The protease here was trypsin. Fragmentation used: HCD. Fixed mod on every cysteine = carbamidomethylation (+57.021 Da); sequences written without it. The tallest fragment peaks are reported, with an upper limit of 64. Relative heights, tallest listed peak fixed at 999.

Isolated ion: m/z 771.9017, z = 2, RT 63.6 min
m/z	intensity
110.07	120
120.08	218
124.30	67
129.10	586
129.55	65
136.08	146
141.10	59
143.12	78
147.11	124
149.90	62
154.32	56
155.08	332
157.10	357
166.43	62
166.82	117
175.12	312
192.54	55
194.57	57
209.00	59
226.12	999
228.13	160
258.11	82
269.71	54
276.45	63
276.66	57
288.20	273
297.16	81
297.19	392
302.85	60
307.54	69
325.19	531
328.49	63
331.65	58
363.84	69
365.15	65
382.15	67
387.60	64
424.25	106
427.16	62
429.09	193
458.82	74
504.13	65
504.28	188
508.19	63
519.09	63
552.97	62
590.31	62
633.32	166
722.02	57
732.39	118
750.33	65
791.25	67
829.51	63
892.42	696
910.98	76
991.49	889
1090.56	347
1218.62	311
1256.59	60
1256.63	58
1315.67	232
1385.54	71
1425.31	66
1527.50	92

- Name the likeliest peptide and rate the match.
  (+43.01)-IAPGAVVCVESEIR
Conf.: very high, 99%

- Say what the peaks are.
  129.10 → a(1)
155.08 → int. PG
157.10 → b(1)
175.12 → y(1)
226.12 → int. APG
228.13 → b(2)
288.20 → y(2)
297.16 → int. APGA
297.19 → a(3)
325.19 → b(3)
424.25 → int. PGAVV
504.28 → y(4)
633.32 → y(5)
732.39 → y(6)
892.42 → y(7)
991.49 → y(8)
1090.56 → y(9)
1218.62 → y(11)
1315.67 → y(12)

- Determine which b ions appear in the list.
  b1, b2 and b3.

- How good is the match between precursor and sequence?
  Theoretical m/z = 771.9009, thus error = +1.1 ppm.

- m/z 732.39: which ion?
  The peak at m/z 732.39 comes from y(6), that is, the last 6 residues (VESEIR), charge 1+.

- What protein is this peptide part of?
  Dynactin subunit 6 (DCTN6, O00399), residues 11 to 24.